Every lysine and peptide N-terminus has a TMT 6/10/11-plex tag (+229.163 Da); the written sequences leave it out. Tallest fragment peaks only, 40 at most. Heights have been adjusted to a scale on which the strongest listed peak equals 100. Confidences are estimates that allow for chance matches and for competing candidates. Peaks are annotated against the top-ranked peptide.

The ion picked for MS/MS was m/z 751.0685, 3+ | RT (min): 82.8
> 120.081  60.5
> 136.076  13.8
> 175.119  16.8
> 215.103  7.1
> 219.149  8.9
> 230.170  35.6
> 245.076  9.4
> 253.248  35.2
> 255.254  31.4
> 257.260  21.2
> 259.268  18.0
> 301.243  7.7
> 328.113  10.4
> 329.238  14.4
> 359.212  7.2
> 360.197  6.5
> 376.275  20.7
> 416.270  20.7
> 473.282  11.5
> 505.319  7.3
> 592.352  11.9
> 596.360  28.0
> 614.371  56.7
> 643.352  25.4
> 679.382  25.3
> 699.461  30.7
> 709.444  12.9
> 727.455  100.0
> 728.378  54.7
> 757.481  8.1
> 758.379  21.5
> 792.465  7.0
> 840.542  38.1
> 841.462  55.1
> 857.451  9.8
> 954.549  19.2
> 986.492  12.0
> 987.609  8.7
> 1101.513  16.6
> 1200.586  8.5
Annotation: 175.119 -> y1, 360.197 -> y3, 473.282 -> y4, 329.238 -> b1, 416.270 -> b2, 614.371 -> b4, 727.455 -> b5, 840.542 -> b6, 987.609 -> b7, 643.352 -> y6-CH4SO, 758.379 -> y7-CH4SO, 857.451 -> y8-CH4SO, 986.492 -> y9-CH4SO, 1101.513 -> y10-CH4SO, 1200.586 -> y11-CH4SO, 596.360 -> b4-H2O, 709.444 -> b5-H2O, 301.243 -> a1, 699.461 -> a5, 215.103 -> internal-VD, 245.076 -> internal-DE, 120.081 -> imm. F, 230.170 -> tag ion
Proposed sequence: VSPTIIFVDEVDSM[Oxidation]LGQR
Match confidence: 0.99
Modified residues: oxidation on M14
Chemical formula: C96[13C]4H164N23[15N]O32S
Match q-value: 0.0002
Residues whose order the peaks leave open: P3-T4, V8-M14, G16-Q17
Likely co-fragmented peptide: EPSANLILLDYISSEK, charge 3, m/z 750.76; its peaks: 376.275 -> y1, 505.319 -> y2, 592.352 -> y3, 679.382 -> y4, 728.378 -> b5, 792.465 -> y5, 841.462 -> b6, 954.549 -> b7

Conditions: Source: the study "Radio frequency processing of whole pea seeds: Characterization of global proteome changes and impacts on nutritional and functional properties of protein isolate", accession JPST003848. Sample species: Lathyrus oleraceus subsp. oleraceus. Conditions of this sample: material: seed protein isolate. Protease for the digest: trypsin. The mass spectrometer used for acquisition was Q Exactive.